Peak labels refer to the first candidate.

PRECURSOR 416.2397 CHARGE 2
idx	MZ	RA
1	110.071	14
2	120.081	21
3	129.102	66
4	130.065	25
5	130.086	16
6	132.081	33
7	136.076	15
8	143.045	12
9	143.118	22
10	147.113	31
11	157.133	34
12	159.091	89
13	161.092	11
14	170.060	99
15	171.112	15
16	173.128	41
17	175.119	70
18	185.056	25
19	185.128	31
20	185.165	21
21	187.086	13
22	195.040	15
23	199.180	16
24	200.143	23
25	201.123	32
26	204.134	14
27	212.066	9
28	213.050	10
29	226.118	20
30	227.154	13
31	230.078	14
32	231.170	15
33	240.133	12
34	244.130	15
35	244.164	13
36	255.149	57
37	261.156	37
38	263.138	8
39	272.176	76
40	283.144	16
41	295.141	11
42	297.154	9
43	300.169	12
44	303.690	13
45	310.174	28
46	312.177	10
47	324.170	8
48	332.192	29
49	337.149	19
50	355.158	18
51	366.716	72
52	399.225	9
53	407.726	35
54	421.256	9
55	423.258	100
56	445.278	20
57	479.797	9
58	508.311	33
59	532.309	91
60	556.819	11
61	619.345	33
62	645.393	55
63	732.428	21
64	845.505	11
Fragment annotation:
ion	m/z
y1-H2O	129.102
y1-NH3	130.086
y1	147.113
Imm-W	159.091
y2-NH3	244.130
y2	261.156
a2	272.176
b2	300.169
y3	332.192
parent-NH3++	407.726
y4	445.278
y5	532.309
y6	645.393
Putative peptide: WLSLANK
Probability: 99%
Theoretical neutral mass: 830.4650 Da; Precursor error: -0.2 ppm; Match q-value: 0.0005

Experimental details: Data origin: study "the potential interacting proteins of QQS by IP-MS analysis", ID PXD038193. The sample derives from Arabidopsis thaliana. Experimental condition: material: anthers; time: flower stage 12-15; genotype: wild type; extract: anti-FLAG immunoprecipitation. Peptides were generated by digestion with trypsin. Instrument: LTQ (fragmentation by HCD).